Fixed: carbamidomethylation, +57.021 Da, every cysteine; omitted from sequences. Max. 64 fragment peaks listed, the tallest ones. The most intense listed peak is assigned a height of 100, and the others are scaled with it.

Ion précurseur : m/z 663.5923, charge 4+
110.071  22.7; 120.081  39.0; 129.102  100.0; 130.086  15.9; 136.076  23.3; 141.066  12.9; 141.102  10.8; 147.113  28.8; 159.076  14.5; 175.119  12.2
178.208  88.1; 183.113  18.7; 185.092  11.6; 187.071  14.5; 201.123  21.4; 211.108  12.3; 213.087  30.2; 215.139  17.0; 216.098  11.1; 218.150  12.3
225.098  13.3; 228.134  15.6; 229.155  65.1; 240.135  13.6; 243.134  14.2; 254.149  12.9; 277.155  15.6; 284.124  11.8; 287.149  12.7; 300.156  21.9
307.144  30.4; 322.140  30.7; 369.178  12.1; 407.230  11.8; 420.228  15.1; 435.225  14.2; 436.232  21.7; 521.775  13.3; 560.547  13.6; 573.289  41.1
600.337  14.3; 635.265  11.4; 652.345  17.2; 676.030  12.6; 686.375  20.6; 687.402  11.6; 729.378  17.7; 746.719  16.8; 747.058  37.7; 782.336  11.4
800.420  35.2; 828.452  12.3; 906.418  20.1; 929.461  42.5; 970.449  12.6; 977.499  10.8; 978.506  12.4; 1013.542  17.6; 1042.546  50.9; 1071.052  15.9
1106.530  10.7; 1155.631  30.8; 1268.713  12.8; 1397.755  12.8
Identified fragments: 110.071 = imm. H, 120.081 = imm. F, 159.076 = a2, 175.119 = y1, 187.071 = b2, 287.149 = y4++, 300.156 = b3, 436.232 = y3, 521.775 = y8++, 573.289 = y4, 686.375 = y5, 746.719 = y19+++, 747.058 = y19+++ isotope, 800.420 = y6, 929.461 = y7, 978.506 = y16++, 1042.546 = y8, 1071.052 = y18++, 1155.631 = y9, 1268.713 = y10, 1397.755 = y11
Interpretation: ADLNPNAN[Deamidated]SVEKEIILENLHFNR
Assignment confidence: about even, 50%
Alternatives: ADLNPN[Deamidated]ANSVEKEIILENLHFNR - less likely, 35%; ADLN[Deamidated]PNANSVEKEIILENLHFNR - less likely, 10%

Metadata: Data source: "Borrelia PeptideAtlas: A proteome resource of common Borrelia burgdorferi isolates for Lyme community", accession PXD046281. Sample species: Borreliella burgdorferi. Sample conditions: run type: fraction series; strain: B31-5A4; extract: total proteome, high pH reversed-phase fractionation; fraction: fraction 3.